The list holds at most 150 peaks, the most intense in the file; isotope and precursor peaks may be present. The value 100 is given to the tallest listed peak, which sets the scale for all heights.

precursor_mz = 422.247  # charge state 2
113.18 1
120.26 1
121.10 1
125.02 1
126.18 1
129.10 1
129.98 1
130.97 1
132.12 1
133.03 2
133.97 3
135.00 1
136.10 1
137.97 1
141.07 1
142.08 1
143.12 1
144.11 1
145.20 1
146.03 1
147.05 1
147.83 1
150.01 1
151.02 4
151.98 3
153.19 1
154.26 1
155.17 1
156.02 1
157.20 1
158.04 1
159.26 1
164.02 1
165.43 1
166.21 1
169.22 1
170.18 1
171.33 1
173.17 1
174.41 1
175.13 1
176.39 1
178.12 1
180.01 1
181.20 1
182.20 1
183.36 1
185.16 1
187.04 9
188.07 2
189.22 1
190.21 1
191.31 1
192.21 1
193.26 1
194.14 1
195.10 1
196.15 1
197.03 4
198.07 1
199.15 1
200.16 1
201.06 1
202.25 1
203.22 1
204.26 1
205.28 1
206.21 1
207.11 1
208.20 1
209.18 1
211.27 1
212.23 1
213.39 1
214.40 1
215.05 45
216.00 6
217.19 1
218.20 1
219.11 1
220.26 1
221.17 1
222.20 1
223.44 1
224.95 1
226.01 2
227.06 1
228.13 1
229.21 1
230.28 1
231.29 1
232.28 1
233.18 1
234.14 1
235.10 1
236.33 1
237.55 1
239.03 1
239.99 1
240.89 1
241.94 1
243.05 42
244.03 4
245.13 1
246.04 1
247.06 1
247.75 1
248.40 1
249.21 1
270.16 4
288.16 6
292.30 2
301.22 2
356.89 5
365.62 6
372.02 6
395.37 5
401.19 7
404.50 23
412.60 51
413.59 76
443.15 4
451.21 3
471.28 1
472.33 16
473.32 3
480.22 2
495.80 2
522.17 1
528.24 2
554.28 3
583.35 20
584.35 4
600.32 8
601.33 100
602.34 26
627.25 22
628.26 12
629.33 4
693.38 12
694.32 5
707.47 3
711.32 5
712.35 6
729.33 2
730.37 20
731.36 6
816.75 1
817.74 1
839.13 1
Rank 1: LEEALHK(+4.03)
Confidence in the match: 0.99
PTMs: a SILAC label on K7 | Intensity explained: 64% | Protein's organism: Homo sapiens | Precursor neutral mass: 842.479 Da
Matched peaks: y1 at 151.02; a2 at 215.05; b2 at 243.05; y2-H2O at 270.16; y2 at 288.16; b3 at 372.02; y3 at 401.19; precursor-H2O++ at 413.59; b4 at 443.15; y4 at 472.33; y4 iso1 at 473.32; y5-H2O at 583.35; y5 at 601.33; y5 iso1 at 602.34; b6 at 693.38; b6 iso1 at 694.32; y6-H2O at 712.35; y6 at 730.37; y6 iso1 at 731.36

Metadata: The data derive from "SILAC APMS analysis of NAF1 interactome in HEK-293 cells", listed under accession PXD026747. The sample was sourced from Homo sapiens. Experimental condition: strain: Flp-In T-REx 293; material: cells; time: 3 h induction. Peptides were produced with trypsin as the protease. Note that the instrument was LTQ Orbitrap Elite. Fragments were measured at unit resolution, so match them within 0.5 m/z.